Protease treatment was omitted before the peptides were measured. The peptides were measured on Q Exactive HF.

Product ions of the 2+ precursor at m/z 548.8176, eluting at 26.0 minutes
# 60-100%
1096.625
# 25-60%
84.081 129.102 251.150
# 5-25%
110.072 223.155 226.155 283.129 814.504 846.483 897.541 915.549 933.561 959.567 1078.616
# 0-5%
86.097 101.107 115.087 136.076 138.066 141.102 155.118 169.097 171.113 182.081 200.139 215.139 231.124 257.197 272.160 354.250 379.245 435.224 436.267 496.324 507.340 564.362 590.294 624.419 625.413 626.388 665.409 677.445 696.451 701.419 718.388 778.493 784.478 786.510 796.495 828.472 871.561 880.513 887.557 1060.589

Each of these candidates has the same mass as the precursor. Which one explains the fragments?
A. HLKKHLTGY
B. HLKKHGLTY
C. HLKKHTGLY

Choose B, HLKKHGLTY.

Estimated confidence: 0.99
Annotation:
84.081: imm K-NH3
86.097: imm L/I
101.107: imm K
110.072: imm H
136.076: imm Y
171.113: internal-GL
182.081: y1
215.139: internal-LT
223.155: a2
251.150: b2
257.197: internal-KK
272.160: internal-GLT
283.129: y2
379.245: b3
435.224: y4-H2O
436.267: internal-KHGL
507.340: b4
590.294: y5
626.388: b5-H2O
701.419: b6
718.388: y6
786.510: a7
796.495: b7-H2O
814.504: b7
828.472: y7-H2O
846.483: y7
887.557: a8
897.541: b8-H2O
915.549: b8
959.567: y8
1096.625: prec